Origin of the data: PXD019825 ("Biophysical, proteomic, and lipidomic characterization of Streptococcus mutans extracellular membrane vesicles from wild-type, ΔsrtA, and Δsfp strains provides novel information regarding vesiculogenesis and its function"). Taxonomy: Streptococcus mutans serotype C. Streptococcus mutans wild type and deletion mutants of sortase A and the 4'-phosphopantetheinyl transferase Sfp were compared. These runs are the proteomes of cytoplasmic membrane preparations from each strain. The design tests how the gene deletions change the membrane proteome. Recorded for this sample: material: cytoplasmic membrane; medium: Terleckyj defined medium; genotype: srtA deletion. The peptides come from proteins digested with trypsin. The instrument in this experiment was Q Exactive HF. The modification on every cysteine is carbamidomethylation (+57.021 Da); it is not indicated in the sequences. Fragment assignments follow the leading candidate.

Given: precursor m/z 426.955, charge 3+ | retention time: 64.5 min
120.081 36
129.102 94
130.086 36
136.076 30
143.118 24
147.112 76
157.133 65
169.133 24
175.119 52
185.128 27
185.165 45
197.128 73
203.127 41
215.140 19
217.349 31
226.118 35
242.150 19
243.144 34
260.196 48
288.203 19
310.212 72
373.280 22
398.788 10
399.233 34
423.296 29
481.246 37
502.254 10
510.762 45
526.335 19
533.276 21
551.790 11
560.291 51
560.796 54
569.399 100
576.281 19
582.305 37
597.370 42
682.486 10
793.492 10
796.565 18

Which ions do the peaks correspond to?
y1-H2O at 129.102; y1-NH3 at 130.086; y1 at 147.112; a2 at 157.133; b2 at 185.128; b3 at 242.150; y2 at 260.196; internal-IPV at 310.212; y3 at 373.280; internal-IPVI at 423.296; y5 at 569.399; b6 at 597.370; y6 at 682.486

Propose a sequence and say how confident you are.
LAGLNKIPVIIK (confident, 99%)